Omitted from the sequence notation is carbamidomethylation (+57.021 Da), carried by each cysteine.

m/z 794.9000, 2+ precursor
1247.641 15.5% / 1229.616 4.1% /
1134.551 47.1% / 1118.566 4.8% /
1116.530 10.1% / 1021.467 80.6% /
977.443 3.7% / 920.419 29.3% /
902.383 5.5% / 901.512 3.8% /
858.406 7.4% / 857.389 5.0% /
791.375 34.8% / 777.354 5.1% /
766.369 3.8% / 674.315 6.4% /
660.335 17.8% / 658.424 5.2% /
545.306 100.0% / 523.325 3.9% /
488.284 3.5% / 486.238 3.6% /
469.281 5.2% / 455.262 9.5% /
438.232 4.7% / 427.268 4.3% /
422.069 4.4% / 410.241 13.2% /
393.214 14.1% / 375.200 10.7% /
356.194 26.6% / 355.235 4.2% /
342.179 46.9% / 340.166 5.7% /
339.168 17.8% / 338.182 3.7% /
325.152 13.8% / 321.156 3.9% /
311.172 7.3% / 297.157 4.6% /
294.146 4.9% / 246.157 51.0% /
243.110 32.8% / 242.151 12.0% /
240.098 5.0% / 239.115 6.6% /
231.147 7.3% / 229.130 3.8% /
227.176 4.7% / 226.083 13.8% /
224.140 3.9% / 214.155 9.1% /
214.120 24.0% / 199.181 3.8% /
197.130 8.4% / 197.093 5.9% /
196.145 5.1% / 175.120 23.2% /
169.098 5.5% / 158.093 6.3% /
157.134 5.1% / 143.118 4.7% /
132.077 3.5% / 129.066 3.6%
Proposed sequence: VNQLLTEMDGLEAR
Posterior probability: 90%
Other possibilities: none in contention
Molecular formula: C66H113N19O24S; Intensity explained: 75%; Measured neutral mass: 1587.785 Da; Residues the ladder does not order: V1-N2
Matched peaks:
1247.641 15.5% [y(11)] / 1229.616 4.1% [y(11)-H2O] /
1134.551 47.1% [y(10)] / 1118.566 4.8% [unassigned] /
1116.530 10.1% [y(10)-H2O] / 1021.467 80.6% [y(9)] /
977.443 3.7% [unassigned] / 920.419 29.3% [y(8)] /
902.383 5.5% [unassigned] / 901.512 3.8% [unassigned] /
858.406 7.4% [unassigned] / 857.389 5.0% [unassigned] /
791.375 34.8% [y(7)] / 777.354 5.1% [unassigned] /
766.369 3.8% [unassigned] / 674.315 6.4% [unassigned] /
660.335 17.8% [y(6)] / 658.424 5.2% [unassigned] /
545.306 100.0% [y(5)] / 523.325 3.9% [unassigned] /
488.284 3.5% [y(4)] / 486.238 3.6% [unassigned] /
469.281 5.2% [int NQLL] / 455.262 9.5% [b(4)] /
438.232 4.7% [unassigned] / 427.268 4.3% [a(4)] /
422.069 4.4% [unassigned] / 410.241 13.2% [unassigned] /
393.214 14.1% [unassigned] / 375.200 10.7% [y(3)] /
356.194 26.6% [int NQL] / 355.235 4.2% [int QLL] /
342.179 46.9% [b(3)] / 340.166 5.7% [unassigned] /
339.168 17.8% [unassigned] / 338.182 3.7% [unassigned] /
325.152 13.8% [b(3)-NH3] / 321.156 3.9% [unassigned] /
311.172 7.3% [unassigned] / 297.157 4.6% [unassigned] /
294.146 4.9% [unassigned] / 246.157 51.0% [y(2)] /
243.110 32.8% [int NQ] / 242.151 12.0% [int QL] /
240.098 5.0% [unassigned] / 239.115 6.6% [unassigned] /
231.147 7.3% [unassigned] / 229.130 3.8% [y(2)-NH3] /
227.176 4.7% [int LL] / 226.083 13.8% [unassigned] /
224.140 3.9% [unassigned] / 214.155 9.1% [int QL-CO] /
214.120 24.0% [b(2)] / 199.181 3.8% [int LL-CO] /
197.130 8.4% [unassigned] / 197.093 5.9% [b(2)-NH3] /
196.145 5.1% [unassigned] / 175.120 23.2% [y(1)] /
169.098 5.5% [unassigned] / 158.093 6.3% [y(1)-NH3] /
157.134 5.1% [unassigned] / 143.118 4.7% [unassigned] /
132.077 3.5% [unassigned] / 129.066 3.6% [unassigned]

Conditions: Sample species: Homo sapiens. The experiment used HCD for fragmentation.